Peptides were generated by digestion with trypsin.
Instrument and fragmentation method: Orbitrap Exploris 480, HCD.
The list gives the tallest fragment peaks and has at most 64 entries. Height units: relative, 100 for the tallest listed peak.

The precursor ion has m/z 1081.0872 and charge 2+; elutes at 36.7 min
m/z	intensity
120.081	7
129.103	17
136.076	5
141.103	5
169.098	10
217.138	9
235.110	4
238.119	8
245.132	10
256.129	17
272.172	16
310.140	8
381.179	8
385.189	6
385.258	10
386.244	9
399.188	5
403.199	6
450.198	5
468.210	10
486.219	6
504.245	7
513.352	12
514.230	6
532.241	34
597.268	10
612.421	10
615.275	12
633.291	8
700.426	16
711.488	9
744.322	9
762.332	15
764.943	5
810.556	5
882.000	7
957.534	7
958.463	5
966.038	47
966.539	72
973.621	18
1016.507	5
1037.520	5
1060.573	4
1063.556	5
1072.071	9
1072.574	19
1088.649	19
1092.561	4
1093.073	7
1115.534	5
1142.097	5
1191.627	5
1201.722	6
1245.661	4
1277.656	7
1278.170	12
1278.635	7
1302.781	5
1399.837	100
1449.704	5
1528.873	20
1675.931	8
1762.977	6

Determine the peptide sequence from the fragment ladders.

Converting the precursor at m/z 1081.0872 (2+) to neutral mass gives 2160.160 Da.

y ladder, read from the C-terminal end, beginning with water plus a proton (19.018):
y2 272.172: +253.154 = perhaps P + R (order unknown)
y3 385.258: +113.086 = L/I
y4 513.352: +128.094 = K
y5 612.421: +99.069 = V
y6 711.488: +99.067 = V
y7 810.556: +99.068 = V
y8 973.621: +163.065 = Y
y9 1088.649: +115.028 = D
y10 1201.722: +113.073 = L/I
y11 1302.781: +101.059 = T
y12 1399.837: +97.056 = P
y13 1528.873: +129.036 = E
y14 1675.931: +147.058 = F
y15 1762.977: +87.046 = S
Difference between MH+ and the last y ion: 398.19 = a gap, left open

From the N-terminus, the b series, with one proton (1.007) as its origin:
b(n) 399.188: +398.181 = a gap, left open
b(n) 486.219: +87.031 = S
b(n) 633.291: +147.072 = F
b(n) 762.332: +129.041 = E

What the steps support is <gap 398.181>SFEPTLDYVVVKL<gap 253.154>; they leave the rest open. Read L as L or I.

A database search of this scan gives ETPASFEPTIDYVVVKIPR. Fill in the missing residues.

Gap 398.181 -> ETPA (398.180)
Gap 253.154 -> PR (253.154)
The whole peptide comes to 2160.147 Da, against 2160.160 measured.

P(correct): 0.99
Peak annotations: 120.08 imm F; 136.08 imm Y; 141.10 int PA-CO; 169.10 int PA; 235.11 int SF; 238.12 int PAS-H2O; 256.13 int PAS; 272.17 y2; 310.14 b3-H2O; 381.18 b4-H2O; 385.26 y3; 399.19 b4; 403.20 int PASF; 468.21 b5-H2O; 486.22 b5; 513.35 y4; 532.24 int PASFE; 612.42 y5; 615.28 b6-H2O; 633.29 b6; 700.43 y12^2; 711.49 y6; 744.32 b7-H2O; 762.33 b7; 764.94 y13^2; 810.56 y7; 882.00 y15^2; 957.53 y17-NH3^2; 966.04 y17^2; 966.54 y17^2 M+1; 973.62 y8; 1072.07 p-H2O^2; 1072.57 p-NH3^2; 1088.65 y9; 1201.72 y10; 1302.78 y11; 1399.84 y12; 1528.87 y13; 1675.93 y14; 1762.98 y15